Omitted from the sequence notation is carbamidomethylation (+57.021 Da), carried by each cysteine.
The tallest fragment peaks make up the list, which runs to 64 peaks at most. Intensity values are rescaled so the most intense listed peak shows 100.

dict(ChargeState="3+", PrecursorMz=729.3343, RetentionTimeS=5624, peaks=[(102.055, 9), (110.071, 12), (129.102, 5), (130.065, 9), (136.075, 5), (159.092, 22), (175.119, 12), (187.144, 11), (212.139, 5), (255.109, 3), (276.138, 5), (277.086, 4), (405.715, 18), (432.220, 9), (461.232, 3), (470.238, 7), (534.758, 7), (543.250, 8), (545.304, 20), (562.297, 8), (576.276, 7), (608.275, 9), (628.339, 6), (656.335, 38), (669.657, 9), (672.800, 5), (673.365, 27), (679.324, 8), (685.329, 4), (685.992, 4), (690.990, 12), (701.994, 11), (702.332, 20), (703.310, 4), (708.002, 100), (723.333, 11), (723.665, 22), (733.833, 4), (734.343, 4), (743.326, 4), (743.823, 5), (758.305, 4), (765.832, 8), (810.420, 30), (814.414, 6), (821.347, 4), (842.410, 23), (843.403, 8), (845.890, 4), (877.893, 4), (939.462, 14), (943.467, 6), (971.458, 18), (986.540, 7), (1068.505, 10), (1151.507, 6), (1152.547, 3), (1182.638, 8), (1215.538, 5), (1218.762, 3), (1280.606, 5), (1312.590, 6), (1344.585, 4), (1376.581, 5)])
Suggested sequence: DREAALWEM(ox)EEHQLQER (99%)
Mods: oxidation on M9
Molecular formula: C91H140N28O33S
Calculated monoisotopic mass: 2184.9858 Da
Precursor error: -2.2 ppm
Backbone bonds with an ion: 12 of 16
Protein's organism: Homo sapiens
Order not fixed by the main ion series: R2-A5, Q15-E16
Fragment assignments: 708.002 [precursor-64^3+]; 656.335 [b6]; 810.420 [y6]; 673.365 [y5]; 842.410 [b7]; 159.092 [immonium W]; 723.665 [precursor-17^3+]; 545.304 [y4]; 405.715 [y6^2+]; 971.458 [b8]; 939.462 [y7]; 175.119 [y1]; 110.071 [immonium H]; 690.990 [y16^3+]; 723.333 [precursor-18^3+]; 1068.505 [y8]; 432.220 [y3]; 102.055 [immonium E]; 608.275 [y9^2+]; 765.832 [y11^2+]; 543.250 [b5]; 576.276 [y9-64^2+]; 534.758 [y8^2+]; 470.238 [y7^2+]; 943.467 [a8]; 628.339 [a6]; 814.414 [a7]; 1215.538 [y9]; 1376.581 [b11]; 672.800 [y10^2+]; 277.086 [EM(ox) internal]; 1344.585 [y10]; 821.347 [b13^2+]; 877.893 [b14^2+]; 733.833 [y11-64^2+]; 255.109 [b2-17]; 461.232 [y7-18^2+]

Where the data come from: Organism: Homo sapiens. Digestion enzyme: trypsin. Which fragmentation method? HCD.